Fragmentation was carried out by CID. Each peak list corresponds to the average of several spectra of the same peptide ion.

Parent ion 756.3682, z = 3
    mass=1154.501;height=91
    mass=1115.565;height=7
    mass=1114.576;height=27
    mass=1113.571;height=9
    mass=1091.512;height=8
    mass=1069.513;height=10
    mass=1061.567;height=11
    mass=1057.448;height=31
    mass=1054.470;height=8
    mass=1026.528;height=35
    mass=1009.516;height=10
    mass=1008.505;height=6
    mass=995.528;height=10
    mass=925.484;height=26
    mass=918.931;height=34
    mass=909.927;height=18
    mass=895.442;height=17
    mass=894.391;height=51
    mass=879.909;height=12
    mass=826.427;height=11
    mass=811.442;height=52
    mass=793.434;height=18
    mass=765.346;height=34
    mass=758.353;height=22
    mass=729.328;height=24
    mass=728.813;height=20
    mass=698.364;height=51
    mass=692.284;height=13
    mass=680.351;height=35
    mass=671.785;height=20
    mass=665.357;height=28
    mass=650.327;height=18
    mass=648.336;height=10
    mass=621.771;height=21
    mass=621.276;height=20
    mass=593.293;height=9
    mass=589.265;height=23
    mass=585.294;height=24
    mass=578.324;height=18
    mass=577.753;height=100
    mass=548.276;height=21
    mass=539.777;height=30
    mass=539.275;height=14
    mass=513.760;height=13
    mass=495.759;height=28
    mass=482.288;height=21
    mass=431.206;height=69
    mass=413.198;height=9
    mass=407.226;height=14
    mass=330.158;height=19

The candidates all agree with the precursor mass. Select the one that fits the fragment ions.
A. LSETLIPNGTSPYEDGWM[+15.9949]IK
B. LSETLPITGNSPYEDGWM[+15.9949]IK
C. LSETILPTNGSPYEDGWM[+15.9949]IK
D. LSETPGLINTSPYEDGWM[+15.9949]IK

D, that is, LSETPGLINTSPYEDGWM[+15.9949]IK.

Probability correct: 98%
Identified fragments:
  577.753 y9++
  1154.501 y9
  431.206 b4
  811.442 b8
  698.364 b7
  894.391 y7
  1026.528 b10
  680.351 b7-H2O
  918.931 y16++
  765.346 y6
  1057.448 y8
  925.484 b9
  589.265 y10-CH4SO++
  621.771 y10++ iso1
  621.276 y10++
  728.813 y12++
  671.785 y11++
  330.158 b3
  909.927 y16-H2O++
  793.434 b8-H2O
  650.327 y5
  407.226 y3
  1009.516 b10-NH3
  413.198 b4-H2O
  593.293 y4
  1113.571 b11
  1008.505 b10-H2O